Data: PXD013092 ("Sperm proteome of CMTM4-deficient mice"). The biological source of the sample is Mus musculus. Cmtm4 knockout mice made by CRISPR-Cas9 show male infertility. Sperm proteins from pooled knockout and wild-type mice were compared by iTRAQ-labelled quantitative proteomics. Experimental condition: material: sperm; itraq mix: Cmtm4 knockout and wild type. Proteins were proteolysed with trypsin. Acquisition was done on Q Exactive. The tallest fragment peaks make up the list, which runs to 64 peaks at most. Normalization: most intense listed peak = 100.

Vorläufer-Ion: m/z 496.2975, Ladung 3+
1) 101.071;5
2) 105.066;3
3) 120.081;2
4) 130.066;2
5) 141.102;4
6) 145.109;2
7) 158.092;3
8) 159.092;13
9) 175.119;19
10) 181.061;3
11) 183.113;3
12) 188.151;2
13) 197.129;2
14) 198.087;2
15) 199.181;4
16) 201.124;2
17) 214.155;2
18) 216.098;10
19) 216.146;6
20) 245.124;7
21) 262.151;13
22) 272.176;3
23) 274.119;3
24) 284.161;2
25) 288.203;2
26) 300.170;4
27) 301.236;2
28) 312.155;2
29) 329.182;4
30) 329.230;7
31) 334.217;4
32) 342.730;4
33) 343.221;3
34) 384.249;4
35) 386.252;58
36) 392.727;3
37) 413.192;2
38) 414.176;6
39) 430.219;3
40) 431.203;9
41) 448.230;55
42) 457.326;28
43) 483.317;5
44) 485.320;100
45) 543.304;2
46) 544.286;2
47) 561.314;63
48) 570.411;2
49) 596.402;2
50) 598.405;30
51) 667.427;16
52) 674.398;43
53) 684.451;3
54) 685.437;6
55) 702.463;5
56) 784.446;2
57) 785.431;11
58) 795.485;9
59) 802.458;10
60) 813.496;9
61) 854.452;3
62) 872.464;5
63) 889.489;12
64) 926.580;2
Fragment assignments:
175.12	y1
262.15	y2
448.23	y3
561.31	y4
674.40	y5
802.46	y6
889.49	y7
216.15	b1
329.23	b2
386.25	b3
485.32	b4
598.41	b5
685.44	b6
813.50	b7
926.58	b8
158.09	y1-NH3
245.12	y2-NH3
430.22	y3-H2O
431.20	y3-NH3
543.30	y4-H2O
544.29	y4-NH3
784.45	y6-H2O
785.43	y6-NH3
392.73	y6-H2O++
872.46	y7-NH3
667.43	b6-H2O
795.49	b7-H2O
188.15	a1
301.24	a2
457.33	a4
570.41	a5
183.11	internal LS-H2O
198.09	internal SQ-H2O
201.12	internal LS
216.10	internal SQ
272.18	internal IW-CO
274.12	internal WS
300.17	internal IW
329.18	internal LSQ
101.07	immonium Q
159.09	immonium W
145.11	intact tag
Peptide call: [iTRAQ4plex]-ALGVLSQLIWSR
Conf.: 99%
Chemical formula: C66[13C]3H115N18[15N]O17; Theoretical neutral mass: 1485.8789 Da; Error: -5.5 ppm; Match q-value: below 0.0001; Species: Mus musculus; Measured neutral mass: 1485.871 Da; Stretches of unproven order: none